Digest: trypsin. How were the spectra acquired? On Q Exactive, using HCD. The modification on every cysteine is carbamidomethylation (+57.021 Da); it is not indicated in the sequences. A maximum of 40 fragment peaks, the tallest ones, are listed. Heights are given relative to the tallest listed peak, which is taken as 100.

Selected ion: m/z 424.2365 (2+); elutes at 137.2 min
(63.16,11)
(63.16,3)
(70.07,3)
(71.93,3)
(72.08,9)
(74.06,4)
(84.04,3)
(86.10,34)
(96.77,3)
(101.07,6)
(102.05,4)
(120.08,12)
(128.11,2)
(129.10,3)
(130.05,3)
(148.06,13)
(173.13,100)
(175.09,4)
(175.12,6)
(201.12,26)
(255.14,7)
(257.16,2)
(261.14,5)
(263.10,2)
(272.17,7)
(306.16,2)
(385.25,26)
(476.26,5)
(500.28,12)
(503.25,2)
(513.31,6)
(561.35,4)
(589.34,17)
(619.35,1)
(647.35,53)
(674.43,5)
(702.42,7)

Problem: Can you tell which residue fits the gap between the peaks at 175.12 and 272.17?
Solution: The interval measures 97.05 and matches proline (P), residue mass 97.05.

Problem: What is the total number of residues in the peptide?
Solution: 7 amino acid residues.

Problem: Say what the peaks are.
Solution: 175.12: y1, 272.17: y2, 385.25: y3, 500.28: y4, 647.35: y5, 201.12: b2, 255.14: y2-NH3, 74.06: a1, 173.13: a2, 263.10: FD internal, 70.07: Imm-P, 72.08: Imm-V, 86.10: Imm-L/I, 120.08: Imm-F

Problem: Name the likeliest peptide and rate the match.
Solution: TVFDIPR - 99%